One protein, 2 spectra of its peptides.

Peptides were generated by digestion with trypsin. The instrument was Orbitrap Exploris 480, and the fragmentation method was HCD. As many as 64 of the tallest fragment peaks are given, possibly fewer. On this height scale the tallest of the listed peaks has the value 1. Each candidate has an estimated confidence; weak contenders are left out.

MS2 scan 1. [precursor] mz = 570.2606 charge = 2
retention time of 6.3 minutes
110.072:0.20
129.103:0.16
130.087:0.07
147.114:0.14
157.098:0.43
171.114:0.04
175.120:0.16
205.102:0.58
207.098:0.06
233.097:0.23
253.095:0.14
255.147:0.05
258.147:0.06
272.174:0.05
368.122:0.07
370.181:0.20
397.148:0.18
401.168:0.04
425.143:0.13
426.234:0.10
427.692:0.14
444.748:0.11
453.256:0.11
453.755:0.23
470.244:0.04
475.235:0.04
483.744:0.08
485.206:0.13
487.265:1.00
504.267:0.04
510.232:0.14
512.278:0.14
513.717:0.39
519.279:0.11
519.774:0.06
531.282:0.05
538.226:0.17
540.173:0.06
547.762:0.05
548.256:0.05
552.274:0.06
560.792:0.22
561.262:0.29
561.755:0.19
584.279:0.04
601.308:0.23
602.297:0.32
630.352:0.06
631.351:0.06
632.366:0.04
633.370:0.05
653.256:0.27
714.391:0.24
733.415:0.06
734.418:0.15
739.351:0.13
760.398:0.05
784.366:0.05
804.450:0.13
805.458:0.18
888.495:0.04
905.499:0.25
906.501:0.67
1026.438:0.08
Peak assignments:
110.07	immonium H
171.11	b2
175.12	y1
258.15	a3
368.12	internal DDH
370.18	y6^2
401.17	b4
425.14	internal GDDH
427.69	y7^2
485.21	y8^2
487.27	y4
510.23	a5
513.72	y9^2
538.23	b5
584.28	y5-H2O
602.30	y5
653.26	b6
739.35	y6
1026.44	y9
Peptide matches: {"LGDDHDPTNR": 0.99}

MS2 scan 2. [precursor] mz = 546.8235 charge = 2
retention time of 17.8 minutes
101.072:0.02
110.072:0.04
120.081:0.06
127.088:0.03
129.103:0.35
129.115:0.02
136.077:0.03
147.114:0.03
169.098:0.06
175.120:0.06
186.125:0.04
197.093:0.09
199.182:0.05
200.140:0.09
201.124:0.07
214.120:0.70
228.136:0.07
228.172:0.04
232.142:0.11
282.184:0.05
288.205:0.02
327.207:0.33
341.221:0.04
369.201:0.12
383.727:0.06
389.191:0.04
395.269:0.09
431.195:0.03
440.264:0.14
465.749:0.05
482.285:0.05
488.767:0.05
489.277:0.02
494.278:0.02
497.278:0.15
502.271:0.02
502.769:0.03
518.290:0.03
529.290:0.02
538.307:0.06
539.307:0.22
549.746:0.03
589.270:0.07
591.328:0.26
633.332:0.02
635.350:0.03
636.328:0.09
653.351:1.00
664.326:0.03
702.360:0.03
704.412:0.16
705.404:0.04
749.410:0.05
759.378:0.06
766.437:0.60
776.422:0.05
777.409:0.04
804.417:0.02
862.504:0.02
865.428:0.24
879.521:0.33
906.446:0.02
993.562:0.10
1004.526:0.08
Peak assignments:
110.07	immonium H
129.12	immonium R
175.12	y1
186.13	a2
197.09	b2-NH3
200.14	internal NL-CO
214.12	b2
228.14	internal NL
232.14	y2
327.21	b3
341.22	internal NLI
369.20	y3
440.26	y8^2
482.29	y4
538.31	p-NH3^2
539.31	y5
636.33	y6-NH3
653.35	y6
749.41	y7-NH3
766.44	y7
879.52	y8
993.56	y9
Peptide matches: {"VNLINGLHGR": 0.99}
Probably mixed in: STFGLGGADNR (2+), giving y6 589.27, y7 702.36, y8 759.38, y9 906.45

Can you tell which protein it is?
2-oxoacid ferredoxin oxidoreductase (C3Y92_08005, A0A4P6HJB0, Solidesulfovibrio carbinolicus).

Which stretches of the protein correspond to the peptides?
VNLINGLHGR (59-68), LGDDHDPTNR (217-226).

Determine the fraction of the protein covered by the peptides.
7% coverage, from 20 of 279 residues.